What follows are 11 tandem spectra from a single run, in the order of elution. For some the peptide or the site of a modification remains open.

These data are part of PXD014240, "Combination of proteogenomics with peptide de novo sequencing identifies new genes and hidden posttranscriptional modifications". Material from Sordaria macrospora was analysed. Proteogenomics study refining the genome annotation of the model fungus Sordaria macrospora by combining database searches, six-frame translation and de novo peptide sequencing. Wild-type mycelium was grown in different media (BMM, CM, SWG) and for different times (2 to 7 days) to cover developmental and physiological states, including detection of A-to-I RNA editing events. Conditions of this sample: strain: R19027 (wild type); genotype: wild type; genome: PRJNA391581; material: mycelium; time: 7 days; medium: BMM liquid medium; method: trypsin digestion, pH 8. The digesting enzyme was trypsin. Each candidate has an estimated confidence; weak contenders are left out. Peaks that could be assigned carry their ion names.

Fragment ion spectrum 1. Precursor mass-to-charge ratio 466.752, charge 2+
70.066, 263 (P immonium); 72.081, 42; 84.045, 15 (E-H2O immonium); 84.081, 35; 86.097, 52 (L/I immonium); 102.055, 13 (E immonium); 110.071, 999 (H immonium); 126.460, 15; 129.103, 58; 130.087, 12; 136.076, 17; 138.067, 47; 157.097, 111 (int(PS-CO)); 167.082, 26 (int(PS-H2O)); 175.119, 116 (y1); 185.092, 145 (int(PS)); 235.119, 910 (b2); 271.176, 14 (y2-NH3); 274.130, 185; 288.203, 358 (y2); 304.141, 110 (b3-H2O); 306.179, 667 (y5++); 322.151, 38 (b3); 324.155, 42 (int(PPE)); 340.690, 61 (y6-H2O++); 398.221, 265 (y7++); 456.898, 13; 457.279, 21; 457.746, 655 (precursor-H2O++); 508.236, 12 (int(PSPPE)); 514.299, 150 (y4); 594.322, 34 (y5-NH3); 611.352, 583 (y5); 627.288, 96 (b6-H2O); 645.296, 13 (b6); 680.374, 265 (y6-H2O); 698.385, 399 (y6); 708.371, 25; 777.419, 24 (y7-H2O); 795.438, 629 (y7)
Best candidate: HPSPPELR
Reliability: very high, 99%
Chemical formula: C41H65N13O12 | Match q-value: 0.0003 | Source protein: NADP-dependent oxidoreductase domain-containing protein (SMACR_03307, A0A8S9A1J7) | Peptide ends: one end was not made by the enzyme | Residues the ladder does not order: P5-E6

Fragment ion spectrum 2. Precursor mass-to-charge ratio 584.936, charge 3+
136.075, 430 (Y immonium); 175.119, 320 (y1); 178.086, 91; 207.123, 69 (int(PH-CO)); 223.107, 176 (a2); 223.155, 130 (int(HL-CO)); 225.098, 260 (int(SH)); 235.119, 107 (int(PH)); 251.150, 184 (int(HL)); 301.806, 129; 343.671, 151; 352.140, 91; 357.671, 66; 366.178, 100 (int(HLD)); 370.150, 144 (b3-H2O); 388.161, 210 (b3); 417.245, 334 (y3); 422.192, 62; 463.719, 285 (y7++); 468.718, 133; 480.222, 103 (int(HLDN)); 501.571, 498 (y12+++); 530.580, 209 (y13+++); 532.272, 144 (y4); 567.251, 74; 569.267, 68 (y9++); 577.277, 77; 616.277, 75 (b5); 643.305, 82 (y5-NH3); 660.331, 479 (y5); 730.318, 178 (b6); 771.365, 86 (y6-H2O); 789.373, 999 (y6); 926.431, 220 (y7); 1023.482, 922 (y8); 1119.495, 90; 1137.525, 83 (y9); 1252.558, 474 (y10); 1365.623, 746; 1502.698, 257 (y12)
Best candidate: YSHLDNPHEQDIER
Reliability: very high, 99%
Chemical formula: C74H109N23O27 | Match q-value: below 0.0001 | Source protein: Aconitate hydratase, mitochondrial (SMACR_03518, A0A8S9A201) | Peptide ends: one end was not made by the enzyme | Residues the ladder does not order: I12-E13

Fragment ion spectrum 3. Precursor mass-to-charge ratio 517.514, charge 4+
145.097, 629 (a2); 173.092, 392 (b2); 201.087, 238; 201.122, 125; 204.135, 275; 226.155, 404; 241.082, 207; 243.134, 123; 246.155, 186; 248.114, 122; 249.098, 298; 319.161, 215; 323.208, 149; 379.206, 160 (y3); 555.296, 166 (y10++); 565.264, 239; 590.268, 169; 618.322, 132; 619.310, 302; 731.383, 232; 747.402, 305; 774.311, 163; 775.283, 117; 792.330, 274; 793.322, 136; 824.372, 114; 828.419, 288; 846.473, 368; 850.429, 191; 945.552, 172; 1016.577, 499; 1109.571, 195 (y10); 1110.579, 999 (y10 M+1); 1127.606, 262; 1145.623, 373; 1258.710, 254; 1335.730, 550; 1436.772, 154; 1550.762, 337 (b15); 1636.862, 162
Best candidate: TAEEEATPKPGPQLTHMTK at M+1
Reliability: very low, 30%

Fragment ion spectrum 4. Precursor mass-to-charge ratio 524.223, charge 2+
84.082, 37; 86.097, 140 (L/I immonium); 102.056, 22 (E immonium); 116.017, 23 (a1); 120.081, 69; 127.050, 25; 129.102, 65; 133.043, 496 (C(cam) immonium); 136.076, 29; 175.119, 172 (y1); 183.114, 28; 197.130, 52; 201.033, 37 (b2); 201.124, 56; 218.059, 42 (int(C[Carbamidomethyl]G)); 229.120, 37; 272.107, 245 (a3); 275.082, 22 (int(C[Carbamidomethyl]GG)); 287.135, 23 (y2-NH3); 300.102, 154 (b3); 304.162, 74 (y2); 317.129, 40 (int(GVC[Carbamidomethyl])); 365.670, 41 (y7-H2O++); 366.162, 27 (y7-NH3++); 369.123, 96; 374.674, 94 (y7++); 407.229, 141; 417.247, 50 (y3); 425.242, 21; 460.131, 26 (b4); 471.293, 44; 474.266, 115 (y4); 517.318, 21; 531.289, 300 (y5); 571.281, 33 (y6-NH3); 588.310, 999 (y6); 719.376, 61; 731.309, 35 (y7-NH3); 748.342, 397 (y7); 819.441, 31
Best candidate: C[Pyro-carbamidomethyl]GVC[Carbamidomethyl]GGGLER
Reliability: moderate, 75%

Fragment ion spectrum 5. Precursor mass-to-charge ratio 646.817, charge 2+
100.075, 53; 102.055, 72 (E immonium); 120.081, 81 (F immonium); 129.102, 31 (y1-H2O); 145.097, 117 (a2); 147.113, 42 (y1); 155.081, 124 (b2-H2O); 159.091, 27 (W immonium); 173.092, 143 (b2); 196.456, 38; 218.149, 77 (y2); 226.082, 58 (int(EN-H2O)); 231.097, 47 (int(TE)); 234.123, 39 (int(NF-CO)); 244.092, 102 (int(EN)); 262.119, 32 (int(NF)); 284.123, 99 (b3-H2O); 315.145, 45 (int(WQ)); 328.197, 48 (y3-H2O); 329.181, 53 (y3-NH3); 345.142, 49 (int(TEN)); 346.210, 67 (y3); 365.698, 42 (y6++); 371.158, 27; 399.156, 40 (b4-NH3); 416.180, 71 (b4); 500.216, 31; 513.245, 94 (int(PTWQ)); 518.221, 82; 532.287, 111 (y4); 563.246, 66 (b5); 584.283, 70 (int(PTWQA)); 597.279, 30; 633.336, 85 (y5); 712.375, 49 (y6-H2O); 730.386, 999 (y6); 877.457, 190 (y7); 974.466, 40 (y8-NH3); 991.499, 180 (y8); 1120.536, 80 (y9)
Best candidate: ATENFPTWQAK
Reliability: very high, 99%
Chemical formula: C59H85N15O18 | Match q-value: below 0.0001 | Source protein: leucine--tRNA ligase (SMACR_08166, A0A8S8ZKG9) | Peptide ends: one end was not made by the enzyme | Residues the ladder does not order: A1-T2

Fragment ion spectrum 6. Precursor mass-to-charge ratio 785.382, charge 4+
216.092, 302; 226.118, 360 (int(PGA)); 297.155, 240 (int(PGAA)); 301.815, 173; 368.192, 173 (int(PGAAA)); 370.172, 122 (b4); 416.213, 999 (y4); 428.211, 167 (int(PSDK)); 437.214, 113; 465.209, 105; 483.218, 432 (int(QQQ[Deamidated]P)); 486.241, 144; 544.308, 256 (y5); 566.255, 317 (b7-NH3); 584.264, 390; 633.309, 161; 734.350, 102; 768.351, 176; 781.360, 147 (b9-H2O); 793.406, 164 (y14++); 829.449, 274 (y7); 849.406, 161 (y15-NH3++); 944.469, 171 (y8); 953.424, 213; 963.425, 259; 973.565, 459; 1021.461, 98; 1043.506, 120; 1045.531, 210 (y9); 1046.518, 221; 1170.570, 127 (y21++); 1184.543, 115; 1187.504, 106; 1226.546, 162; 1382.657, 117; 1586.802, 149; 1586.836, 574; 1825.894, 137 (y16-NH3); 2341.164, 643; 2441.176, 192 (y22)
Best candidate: NTPGAAADTPSGQQQQ[Deamidated]PSDKITDWVKPGDK
Reliability: very low, 30%
Runners-up: NTPGAAADTPSGQQQ[Deamidated]QPSDKITDWVKPGDK - very low, 20%; NTPGAAADTPSGQ[Deamidated]QQQPSDKITDWVKPGDK - very low, 15%; NTPGAAADTPSGQQ[Deamidated]QQPSDKITDWVKPGDK - very low, 15%
Same sequence; the site is what is uncertain.
Source protein: Glutathione S-transferase omega-like 2 (SMACR_01776, A0A8S9A670)

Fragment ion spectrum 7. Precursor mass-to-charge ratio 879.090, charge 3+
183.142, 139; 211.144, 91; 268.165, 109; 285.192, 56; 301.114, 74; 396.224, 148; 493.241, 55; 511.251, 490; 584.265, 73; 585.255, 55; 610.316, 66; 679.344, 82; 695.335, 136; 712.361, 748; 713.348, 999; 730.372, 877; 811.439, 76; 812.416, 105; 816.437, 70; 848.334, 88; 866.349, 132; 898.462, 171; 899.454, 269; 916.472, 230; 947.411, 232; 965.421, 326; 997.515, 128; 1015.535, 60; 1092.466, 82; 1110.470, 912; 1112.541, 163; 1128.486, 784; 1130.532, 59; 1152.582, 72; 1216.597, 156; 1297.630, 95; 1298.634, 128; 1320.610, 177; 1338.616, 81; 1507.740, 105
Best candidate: not identified

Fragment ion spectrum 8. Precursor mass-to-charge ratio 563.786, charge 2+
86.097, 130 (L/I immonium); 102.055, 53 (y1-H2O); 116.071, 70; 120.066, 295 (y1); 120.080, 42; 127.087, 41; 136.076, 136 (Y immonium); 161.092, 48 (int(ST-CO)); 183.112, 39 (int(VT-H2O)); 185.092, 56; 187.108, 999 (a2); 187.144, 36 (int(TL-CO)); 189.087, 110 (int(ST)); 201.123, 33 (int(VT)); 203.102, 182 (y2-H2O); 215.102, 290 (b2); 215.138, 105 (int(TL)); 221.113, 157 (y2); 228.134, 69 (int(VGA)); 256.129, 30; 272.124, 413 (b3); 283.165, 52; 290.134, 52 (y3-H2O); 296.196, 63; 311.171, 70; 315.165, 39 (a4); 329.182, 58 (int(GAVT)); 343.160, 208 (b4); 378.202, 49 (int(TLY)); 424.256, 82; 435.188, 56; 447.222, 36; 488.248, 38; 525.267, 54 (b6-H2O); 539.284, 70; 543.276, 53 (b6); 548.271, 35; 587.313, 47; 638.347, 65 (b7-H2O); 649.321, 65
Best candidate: DVGAVTLYSTT
Reliability: very high, 99%
Chemical formula: C49H79N11O19 | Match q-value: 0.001 | Source protein: APP protein (app, Q50JB7) | Peptide ends: one end was not made by the enzyme | Residues the ladder does not order: D1-V2, V5-T6, L7-S9

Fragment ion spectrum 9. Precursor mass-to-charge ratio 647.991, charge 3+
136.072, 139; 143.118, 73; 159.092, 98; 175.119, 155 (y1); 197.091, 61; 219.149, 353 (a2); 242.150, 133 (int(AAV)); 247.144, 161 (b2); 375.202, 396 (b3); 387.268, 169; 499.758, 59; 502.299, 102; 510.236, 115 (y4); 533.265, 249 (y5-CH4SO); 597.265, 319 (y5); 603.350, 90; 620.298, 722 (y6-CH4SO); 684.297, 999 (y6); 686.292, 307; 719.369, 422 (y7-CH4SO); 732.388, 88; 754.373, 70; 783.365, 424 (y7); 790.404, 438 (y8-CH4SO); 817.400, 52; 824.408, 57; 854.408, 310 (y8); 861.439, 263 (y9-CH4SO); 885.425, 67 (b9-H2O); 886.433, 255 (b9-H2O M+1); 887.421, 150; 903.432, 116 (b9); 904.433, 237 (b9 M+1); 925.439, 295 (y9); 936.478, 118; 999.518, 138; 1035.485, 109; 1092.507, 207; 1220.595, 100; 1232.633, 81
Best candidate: FVQVGGPMSLAAVSSTM[Oxidation]SR at M+1
Reliability: very high, 99%
Chemical formula: C82H137N23O27S2 | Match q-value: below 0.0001 | Source protein: Enoyl reductase (ER) domain-containing protein (SMACR_05628, A0A8S8ZIR0) | Residues the ladder does not order: F1-V2, V4-S9, T16-S18

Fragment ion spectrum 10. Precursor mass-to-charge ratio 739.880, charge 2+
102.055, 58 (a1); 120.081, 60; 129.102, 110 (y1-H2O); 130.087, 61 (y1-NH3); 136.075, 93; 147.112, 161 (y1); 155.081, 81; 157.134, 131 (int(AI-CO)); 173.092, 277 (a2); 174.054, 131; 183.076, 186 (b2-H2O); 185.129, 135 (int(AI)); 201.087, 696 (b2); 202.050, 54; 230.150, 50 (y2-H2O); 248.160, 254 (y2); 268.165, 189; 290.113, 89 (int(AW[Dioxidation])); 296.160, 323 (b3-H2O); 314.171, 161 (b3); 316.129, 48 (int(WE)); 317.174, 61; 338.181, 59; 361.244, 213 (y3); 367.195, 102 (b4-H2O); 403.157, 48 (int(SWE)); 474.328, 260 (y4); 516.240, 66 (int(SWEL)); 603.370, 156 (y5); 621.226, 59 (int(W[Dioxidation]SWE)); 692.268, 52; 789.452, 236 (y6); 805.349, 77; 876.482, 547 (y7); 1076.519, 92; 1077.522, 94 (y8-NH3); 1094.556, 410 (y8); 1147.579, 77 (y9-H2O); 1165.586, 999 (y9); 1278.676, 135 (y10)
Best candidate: EAIAW[Dioxidation]SWELLTK
Reliability: high, 90%
Chemical formula: C69H103N15O21 | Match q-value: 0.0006 | Source protein: Alanine--tRNA ligase (ALA1, A0A8S8ZG11) | Residues the ladder does not order: E1-A2

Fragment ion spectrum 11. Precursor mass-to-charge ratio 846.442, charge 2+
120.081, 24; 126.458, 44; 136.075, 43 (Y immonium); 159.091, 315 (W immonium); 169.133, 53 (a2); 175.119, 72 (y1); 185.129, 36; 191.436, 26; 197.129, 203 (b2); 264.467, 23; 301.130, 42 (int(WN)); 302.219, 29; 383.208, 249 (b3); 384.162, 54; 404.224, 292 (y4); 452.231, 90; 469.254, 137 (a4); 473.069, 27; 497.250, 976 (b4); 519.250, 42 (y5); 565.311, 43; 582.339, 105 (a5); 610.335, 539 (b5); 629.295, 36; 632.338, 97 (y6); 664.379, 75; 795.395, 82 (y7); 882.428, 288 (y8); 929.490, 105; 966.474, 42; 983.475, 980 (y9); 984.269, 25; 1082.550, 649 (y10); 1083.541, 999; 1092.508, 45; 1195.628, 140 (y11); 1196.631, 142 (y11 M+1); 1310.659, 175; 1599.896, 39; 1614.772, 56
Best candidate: [Delta:H(2)C(2)]-LGWNIVTSYLDSAAR
Reliability: high, 90%
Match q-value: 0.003 | Source protein: Luciferase-like domain-containing protein (SMACR_08553, A0A8S9A1G6) | Residues the ladder does not order: L1-G2, S12-A14